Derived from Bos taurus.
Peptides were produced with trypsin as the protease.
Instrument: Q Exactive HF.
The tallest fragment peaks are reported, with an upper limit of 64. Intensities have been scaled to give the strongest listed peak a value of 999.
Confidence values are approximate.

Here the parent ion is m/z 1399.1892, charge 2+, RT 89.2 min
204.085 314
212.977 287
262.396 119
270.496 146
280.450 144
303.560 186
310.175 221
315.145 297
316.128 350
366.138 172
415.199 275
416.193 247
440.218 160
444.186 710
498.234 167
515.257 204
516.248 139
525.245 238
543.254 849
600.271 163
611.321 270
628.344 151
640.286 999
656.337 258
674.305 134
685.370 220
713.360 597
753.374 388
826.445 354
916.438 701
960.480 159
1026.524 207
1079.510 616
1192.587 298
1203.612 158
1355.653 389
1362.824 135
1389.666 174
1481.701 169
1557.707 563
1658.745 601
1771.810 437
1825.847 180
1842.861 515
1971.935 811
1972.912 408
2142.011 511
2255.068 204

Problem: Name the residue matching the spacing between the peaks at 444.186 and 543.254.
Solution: Subtraction gives 99.068, which matches the residue mass of valine (V) (99.068).

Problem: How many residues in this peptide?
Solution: 24 residues.

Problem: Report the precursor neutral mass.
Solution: A neutral mass of 2796.364 Da follows from (m/z − 1.00728) × 2.

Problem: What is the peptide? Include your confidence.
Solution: GAWEVIGIEALTSDYLYYISNEYK 99%

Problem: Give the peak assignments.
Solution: 310.18 [y2], 640.29 [y5], 753.37 [y6], 916.44 [y7], 1079.51 [y8], 1192.59 [y9], 1355.65 [y10], 1557.71 [y12], 1658.75 [y13], 1771.81 [y14], 1842.86 [y15], 1971.94 [y16], 2142.01 [y18], 2255.07 [y19], 315.15 [b3], 444.19 [b4], 543.25 [b5], 656.34 [b6], 713.36 [b7], 826.45 [b8], 1026.52 [b10], 1825.85 [y15-NH3], 525.25 [b5-H2O], 416.19 [a4], 515.26 [a5], 628.34 [a6], 316.13 [int(WE)], 415.20 [int(WEV)], 440.22 [int(YLY)]

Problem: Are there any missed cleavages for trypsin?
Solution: There are none.

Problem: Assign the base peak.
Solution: The peak at m/z 640.286 is y5: the last 5 residues (SNEYK), charge 1+.

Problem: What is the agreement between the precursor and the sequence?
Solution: Error +3.7 ppm vs. calculated m/z 1399.1840.

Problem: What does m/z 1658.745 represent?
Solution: The ion y13 gives the peak at m/z 1658.745; it corresponds to the last 13 residues (TSDYLYYISNEYK), charge 1+.